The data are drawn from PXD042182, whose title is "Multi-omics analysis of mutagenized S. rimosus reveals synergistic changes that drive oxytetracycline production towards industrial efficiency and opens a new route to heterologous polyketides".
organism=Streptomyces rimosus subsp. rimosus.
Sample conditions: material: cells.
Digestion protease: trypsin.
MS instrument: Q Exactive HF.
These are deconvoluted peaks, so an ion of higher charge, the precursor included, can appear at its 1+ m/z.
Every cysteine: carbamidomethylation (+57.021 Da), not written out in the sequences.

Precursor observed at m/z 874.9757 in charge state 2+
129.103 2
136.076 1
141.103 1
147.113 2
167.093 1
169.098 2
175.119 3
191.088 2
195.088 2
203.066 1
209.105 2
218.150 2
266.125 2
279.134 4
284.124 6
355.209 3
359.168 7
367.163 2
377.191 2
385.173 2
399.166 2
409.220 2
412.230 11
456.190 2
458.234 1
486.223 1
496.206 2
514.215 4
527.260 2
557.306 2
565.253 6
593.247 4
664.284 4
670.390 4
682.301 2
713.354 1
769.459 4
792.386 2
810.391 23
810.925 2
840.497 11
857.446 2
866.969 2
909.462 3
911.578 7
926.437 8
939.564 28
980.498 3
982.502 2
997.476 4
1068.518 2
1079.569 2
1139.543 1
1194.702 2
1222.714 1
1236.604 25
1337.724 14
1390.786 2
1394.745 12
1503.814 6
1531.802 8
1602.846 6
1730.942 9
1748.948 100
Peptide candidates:
1) RSDVVIVAVPWDGHAK (very high)
Formula: C79H125N23O22
Calculated mass: 1747.9370 Da
Mass error: -0.1 ppm
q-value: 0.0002
Protein match: Prephenate dehydrogenase (SRIMR7_29640, A0ABY3Z7M9)
Protein positions: 97-112
Organism: Streptomyces rimosus
Residues whose order the peaks leave open: R1-D3, P10-W11
Assignments: y1-H2O = 129.103, y1 = 147.113, y2 = 218.150, internal-GHA = 266.125, y3 = 355.209, b3 = 359.168, internal-PWD = 399.166, y4 = 412.230, internal-PWDG = 456.190, b4 = 458.234, y5 = 527.260, b5 = 557.306, internal-PWDGH = 593.247, internal-PWDGHA = 664.284, b6 = 670.390, b7 = 769.459, y7-H2O = 792.386, y7 = 810.391, b8 = 840.497, y8 = 909.462, b9 = 939.564, y9 = 980.498, y10 = 1079.569, b12 = 1337.724, y13 = 1390.786, b13 = 1394.745, a14 = 1503.814, b14 = 1531.802, b15 = 1602.846, prec = 1748.948